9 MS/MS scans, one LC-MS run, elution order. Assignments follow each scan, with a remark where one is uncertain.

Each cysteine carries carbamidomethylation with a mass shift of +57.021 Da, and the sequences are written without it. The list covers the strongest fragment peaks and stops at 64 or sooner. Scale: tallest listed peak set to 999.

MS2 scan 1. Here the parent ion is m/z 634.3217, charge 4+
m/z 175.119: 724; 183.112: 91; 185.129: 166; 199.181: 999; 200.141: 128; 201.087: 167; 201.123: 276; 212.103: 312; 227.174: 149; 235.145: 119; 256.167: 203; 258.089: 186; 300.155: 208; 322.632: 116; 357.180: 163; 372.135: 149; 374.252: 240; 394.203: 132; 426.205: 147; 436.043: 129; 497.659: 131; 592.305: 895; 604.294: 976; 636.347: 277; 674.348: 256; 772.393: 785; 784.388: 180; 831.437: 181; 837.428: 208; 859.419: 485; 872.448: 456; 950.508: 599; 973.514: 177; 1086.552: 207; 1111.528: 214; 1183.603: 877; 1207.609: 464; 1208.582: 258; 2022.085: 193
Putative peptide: LIGDAAKNQVAMNPCNTVFDAKR selected as M+1
Reliability: probable
Order not fixed by the main ion series: G3-N13, P14-C15, N16-V18, F19-D20, A21-K22
Assignments: y1 (175.119); a2 (199.181); b2 (227.174); int IGDA (357.180); int NPC (372.135); y3 (374.252); y10^2 (604.294); y5 (636.347); y8 (950.508); y10 (1207.609)

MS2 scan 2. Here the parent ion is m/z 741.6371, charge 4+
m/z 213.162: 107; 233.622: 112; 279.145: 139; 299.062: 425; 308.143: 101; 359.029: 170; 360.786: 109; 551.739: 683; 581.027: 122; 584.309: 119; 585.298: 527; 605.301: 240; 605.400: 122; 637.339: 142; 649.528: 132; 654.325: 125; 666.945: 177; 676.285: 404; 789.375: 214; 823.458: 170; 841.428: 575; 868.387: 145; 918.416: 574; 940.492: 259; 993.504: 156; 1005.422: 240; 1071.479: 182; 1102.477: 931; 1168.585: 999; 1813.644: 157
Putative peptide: VIQGKEPAHLMSLFGGQPMVVHQGGTSR selected as M+2
Reliability: uncertain
Assignments: b2 (213.162); y6 (605.301); b12-18^2 (637.339); b8 (823.458); y8 (841.428); y9 (940.492); y11 (1168.585)

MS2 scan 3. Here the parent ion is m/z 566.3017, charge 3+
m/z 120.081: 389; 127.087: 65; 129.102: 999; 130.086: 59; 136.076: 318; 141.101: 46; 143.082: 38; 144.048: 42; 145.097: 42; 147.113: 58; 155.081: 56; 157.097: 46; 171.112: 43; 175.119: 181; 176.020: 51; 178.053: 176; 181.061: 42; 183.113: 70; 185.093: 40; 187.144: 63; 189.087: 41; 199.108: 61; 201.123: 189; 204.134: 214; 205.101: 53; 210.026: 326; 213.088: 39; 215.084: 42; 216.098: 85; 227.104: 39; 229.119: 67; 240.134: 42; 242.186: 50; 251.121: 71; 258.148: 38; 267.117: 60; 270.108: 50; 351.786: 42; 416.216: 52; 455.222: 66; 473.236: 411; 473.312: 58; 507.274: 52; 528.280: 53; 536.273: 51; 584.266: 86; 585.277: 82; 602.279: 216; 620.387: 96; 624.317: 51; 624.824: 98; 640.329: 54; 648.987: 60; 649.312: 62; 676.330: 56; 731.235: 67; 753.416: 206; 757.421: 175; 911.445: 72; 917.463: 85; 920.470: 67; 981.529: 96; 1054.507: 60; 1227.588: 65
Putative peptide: IDIKGPELDIEGPDGK selected as M+1
Reliability: secure
Protein's organism: Salmo salar; Order not fixed by the main ion series: I1-D2, I3-E7, L8-D9, P13-D14
Assignments: y1-18 (129.102); y1-17 (130.086); y1 (147.113); a2 (201.123); y2 (204.134); b2 (229.119); int GPD (270.108); y4 (416.216); y5-18 (455.222); y5 (473.236); y6-18 (584.266); y6 (602.279); b7 (753.416); b9 (981.529); y10-18 (1054.507)

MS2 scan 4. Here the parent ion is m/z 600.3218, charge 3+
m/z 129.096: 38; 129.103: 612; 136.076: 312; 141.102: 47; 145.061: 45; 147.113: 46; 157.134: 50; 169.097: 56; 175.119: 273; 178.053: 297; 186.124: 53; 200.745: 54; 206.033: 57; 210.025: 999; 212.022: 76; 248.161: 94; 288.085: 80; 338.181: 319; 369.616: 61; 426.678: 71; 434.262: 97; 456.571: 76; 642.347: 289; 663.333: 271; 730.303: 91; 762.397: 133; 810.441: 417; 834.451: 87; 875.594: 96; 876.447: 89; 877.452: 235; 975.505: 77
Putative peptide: N(+0.98)GDLKIPAINVNDSVTK
Reliability: probable
Precursor mass error: -2.0 ppm; Protein's organism: Salmo salar; Order not fixed by the main ion series: N1-D3, L4-I6, P7-A8, N12-D13, S14-V15
Assignments: y1-18 (129.103); a2 (145.061); y1 (147.113); y2 (248.161); b3 (288.085); y4 (434.262); b6 (642.347); y6 (663.333); y7 (762.397); b8 (810.441); y8 (876.447)

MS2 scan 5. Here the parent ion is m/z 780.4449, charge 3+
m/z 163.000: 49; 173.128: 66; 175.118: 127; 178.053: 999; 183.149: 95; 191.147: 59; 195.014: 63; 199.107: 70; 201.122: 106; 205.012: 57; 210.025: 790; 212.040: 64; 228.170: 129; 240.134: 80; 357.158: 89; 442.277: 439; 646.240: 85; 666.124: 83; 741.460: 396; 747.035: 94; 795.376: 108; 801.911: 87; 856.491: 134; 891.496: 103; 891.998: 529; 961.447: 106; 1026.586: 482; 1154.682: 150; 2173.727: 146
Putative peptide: ISVKEPMQTGIKAVDSLVPIGR selected as M+1
Reliability: probable
Order not fixed by the main ion series: I1-S2, V3-E5, P6-I11, A13-V14, S16-V18, P19-G21
Assignments: a2 (173.128); y1 (175.118); b2 (201.122); int PMQ (357.158); y4 (442.277); y7 (741.460); y8 (856.491); y17^2 (891.496); y17^2+i (891.998); y10 (1026.586); y11 (1154.682)

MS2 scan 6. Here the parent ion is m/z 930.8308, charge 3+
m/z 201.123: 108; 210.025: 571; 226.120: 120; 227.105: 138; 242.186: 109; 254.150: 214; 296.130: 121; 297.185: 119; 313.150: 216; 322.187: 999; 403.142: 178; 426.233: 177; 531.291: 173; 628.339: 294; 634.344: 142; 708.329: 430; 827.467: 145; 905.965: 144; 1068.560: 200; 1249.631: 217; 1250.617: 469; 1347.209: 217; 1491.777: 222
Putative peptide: ISAATLCNAGILLQIDNAKLAAEDFR selected as M+2
Reliability: uncertain
Assignments: b2 (201.123); b3-18 (254.150); y2 (322.187); int CNAG (403.142); b5-18 (426.233); y6 (708.329); y11 (1249.631)

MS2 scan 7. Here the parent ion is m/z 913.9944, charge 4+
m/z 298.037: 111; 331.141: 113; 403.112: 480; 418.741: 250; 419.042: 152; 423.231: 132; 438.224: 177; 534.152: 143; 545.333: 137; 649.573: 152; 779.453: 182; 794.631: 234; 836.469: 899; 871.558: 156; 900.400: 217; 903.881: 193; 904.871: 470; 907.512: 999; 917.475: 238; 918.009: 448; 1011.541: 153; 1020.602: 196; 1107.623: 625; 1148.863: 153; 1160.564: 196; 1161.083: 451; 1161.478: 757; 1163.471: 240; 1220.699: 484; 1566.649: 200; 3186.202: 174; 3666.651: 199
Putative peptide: HVGDLGNVTAAADSVAKINIQDEILSLAGPHSIIGR selected as M+1
Reliability: uncertain
Assignments: y8^2 (418.741); b9-18^2 (438.224); y5 (545.333); y7 (779.453); y8 (836.469); y9 (907.512); b19^2 (917.475); y10 (1020.602); y11 (1107.623); y12 (1220.699)

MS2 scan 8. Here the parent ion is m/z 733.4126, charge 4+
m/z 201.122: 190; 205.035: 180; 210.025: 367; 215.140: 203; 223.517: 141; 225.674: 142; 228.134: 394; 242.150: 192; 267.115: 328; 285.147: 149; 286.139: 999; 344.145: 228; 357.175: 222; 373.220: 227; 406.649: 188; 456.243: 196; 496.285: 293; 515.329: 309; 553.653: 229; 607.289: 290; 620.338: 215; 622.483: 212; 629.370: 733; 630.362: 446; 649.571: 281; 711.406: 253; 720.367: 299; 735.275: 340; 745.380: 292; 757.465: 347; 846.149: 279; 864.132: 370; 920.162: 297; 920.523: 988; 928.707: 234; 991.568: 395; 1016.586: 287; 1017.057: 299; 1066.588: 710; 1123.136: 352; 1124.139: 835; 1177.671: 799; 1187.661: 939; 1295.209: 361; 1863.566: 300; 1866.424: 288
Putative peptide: VAGLDVELTVEERNLLSVAYKNVIGAR selected as M+2
Reliability: probable
Order not fixed by the main ion series: V1-A2, L4-D5, T9-L16, S17-V18, V23-R27
Assignments: int TV (201.122); int LT (215.140); b3 (228.134); int AGL (242.150); int GLD (286.139); int DVE (344.145); int AGLD (357.175); b5 (456.243); y9^2 (496.285); y5 (515.329); y6 (629.370); y19^3 (711.406); y7 (757.465); y25^3 (920.162); y8 (920.523); y9 (991.568); y19^2 (1066.588); y20^2 (1123.136); y11 (1177.671); y21^2 (1187.661)

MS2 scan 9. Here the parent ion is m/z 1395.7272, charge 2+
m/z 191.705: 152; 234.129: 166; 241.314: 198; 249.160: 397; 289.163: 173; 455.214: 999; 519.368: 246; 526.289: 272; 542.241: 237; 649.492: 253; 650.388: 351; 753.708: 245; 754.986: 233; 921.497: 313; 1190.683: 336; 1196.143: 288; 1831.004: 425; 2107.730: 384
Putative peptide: YIEPIEDVPCGNIVGLVGVDQYLVK selected as M+1
Reliability: uncertain
Assignments: a2 (249.160); int PIED (455.214); int PCGNI (542.241); y5 (650.388); y8 (921.497); y11 (1190.683); y17 (1831.004)

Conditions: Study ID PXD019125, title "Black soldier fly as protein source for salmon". Taxon: Salmo salar. The sample: material: skin mucus; time: 7 weeks of feeding. The enzyme used for digestion was trypsin. Instrument: Q Exactive; fragmentation: HCD.